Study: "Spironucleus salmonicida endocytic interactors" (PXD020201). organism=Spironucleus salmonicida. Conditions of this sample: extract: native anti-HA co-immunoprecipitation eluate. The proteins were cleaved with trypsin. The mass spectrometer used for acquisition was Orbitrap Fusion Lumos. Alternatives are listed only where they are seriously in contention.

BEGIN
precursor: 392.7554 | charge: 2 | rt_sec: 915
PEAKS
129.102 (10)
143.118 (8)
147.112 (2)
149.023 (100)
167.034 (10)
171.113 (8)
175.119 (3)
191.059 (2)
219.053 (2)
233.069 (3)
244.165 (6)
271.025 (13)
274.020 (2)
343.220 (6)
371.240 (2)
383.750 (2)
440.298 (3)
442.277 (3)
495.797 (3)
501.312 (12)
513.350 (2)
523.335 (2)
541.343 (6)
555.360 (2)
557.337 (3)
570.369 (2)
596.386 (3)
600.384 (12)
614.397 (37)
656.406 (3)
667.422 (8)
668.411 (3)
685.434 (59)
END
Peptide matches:
1) VALRTPK (0.99)
Modifications: none
Explained intensity: 53%
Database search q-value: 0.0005
Protein match: DNA topoisomerase 2 (SS50377_13891, V6LMQ8)
Organism: Spironucleus salmonicida
Measured neutral mass: 783.496 Da
Fragment ions:
129.102: y1-H2O
143.118: a2
147.112: y1
171.113: b2
244.165: y2
343.220: y6²⁺
371.240: internal-LRT
383.750: prec-H2O²⁺
440.298: b4
442.277: internal-ALRT
501.312: y4
513.350: a5
523.335: b5-H2O
541.343: b5
596.386: y5-H2O
614.397: y5
667.422: y6-H2O
668.411: y6-NH3
685.434: y6